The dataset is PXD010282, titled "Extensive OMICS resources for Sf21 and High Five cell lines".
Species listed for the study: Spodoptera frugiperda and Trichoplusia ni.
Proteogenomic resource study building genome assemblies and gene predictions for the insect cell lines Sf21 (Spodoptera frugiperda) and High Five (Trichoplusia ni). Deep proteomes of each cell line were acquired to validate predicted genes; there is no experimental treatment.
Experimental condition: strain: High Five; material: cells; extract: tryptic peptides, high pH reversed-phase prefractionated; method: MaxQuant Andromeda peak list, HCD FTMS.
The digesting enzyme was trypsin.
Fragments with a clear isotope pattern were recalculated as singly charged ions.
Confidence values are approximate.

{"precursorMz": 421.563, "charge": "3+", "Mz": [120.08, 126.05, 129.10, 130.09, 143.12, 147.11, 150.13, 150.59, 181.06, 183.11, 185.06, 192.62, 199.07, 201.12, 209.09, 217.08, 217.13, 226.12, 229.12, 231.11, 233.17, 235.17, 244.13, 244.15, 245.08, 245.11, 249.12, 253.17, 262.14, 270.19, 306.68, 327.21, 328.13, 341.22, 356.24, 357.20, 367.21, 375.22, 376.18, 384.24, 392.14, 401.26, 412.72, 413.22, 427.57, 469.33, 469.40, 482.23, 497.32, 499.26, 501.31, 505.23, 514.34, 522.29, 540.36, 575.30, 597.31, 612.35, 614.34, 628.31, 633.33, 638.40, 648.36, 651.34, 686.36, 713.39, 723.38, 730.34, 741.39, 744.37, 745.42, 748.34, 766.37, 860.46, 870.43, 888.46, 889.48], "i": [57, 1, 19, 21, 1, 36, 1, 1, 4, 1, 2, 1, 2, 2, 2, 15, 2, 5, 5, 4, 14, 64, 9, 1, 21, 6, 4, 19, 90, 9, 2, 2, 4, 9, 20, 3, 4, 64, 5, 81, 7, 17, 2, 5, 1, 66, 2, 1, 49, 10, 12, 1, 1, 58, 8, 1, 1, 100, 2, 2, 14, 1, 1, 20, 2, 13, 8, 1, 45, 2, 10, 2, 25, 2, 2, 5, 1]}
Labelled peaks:
147.11: y1
262.14: y2
375.22: y3
522.29: y4
651.34: y5
766.37: y6
575.30: y10^2
270.19: b2
327.21: b3
384.24: b4
192.62: b4^2
497.32: b5
612.35: b6
306.68: b6^2
741.39: b7
888.46: b8
129.10: y1-H2O
130.09: y1-NH3
244.13: y2-H2O
245.11: y2-NH3
633.33: y5-H2O
253.17: b2-NH3
367.21: b4-NH3
723.38: b7-H2O
356.24: a4
469.33: a5
713.39: a7
201.12: int(ID-CO)
217.08: int(DE-CO)
229.12: int(ID)
245.08: int(DE)
376.18: int(FLD)
392.14: int(DEF)
505.23: int(IDEF)
120.08: imm(F)
Rank 1: LRGGIDEFLDK
Posterior probability: 0.99
Chemical formula: C56H91N15O18
Explained intensity: 80%
Bond coverage: 10 of 10
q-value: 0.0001
Source protein: Cyclin-H (LOC113501981, A0A7E5WFD6)
Position in protein: 183-193